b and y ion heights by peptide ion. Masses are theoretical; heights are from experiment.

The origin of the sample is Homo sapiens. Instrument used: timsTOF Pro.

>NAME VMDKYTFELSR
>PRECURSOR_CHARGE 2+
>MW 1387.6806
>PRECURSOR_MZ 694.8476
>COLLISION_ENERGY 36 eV
m/e	Abundance	ion
231.116	100	b2+
752.394	69	y6+
915.457	47	y7+
885.417	41	b7+
1158.579	41	y9+
637.301	39	b5+
1043.552	36	y8+
651.346	31	y5+
1014.460	25	b8+
375.235	15	y3+
END

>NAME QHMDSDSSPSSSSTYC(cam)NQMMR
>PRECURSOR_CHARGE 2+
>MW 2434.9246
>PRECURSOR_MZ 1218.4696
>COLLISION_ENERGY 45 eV
m/e	Abundance	ion
1277.507	100	y10+
714.251	90	b6+
599.224	84	b5+
679.301	61	y5+
888.315	57	b8+
1002.395	48	y7+
512.192	40	b4+
END

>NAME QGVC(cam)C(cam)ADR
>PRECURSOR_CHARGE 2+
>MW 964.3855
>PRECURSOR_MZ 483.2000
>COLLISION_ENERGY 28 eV
m/e	Abundance	ion
681.244	100	y5+
361.183	77	y3+
285.156	56	b3+
521.214	56	y4+
780.313	51	y6+
837.334	36	y7+
END

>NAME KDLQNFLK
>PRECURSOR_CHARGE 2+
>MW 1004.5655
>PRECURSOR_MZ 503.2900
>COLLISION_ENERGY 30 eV
m/e	Abundance	ion
877.478	100	y7+
762.451	75	y6+
521.308	44	y4+
649.367	41	y5+
746.383	37	b6+
357.213	28	b3+
260.197	21	y2+
859.467	21	b7+
599.315	19	b5+
485.272	18	b4+
244.129	16	b2+
407.265	15	y3+
END

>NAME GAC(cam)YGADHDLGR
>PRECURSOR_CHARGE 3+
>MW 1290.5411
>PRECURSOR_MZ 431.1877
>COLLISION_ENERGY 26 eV
m/e	Abundance	ion
356.672	100	y6++
392.191	70	y7++
582.249	55	y10++
597.310	48	y5+
460.251	46	y4+
345.224	45	y3+
840.396	45	y8+
1003.459	44	y9+
420.702	43	y8++
712.337	34	y6+
783.374	14	y7+
END

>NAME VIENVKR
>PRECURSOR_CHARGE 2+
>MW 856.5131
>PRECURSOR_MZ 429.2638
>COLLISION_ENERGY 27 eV
m/e	Abundance	ion
645.368	100	y5+
758.452	57	y6+
516.325	40	y4+
303.214	39	y2+
342.202	34	b3+
456.245	28	b4+
END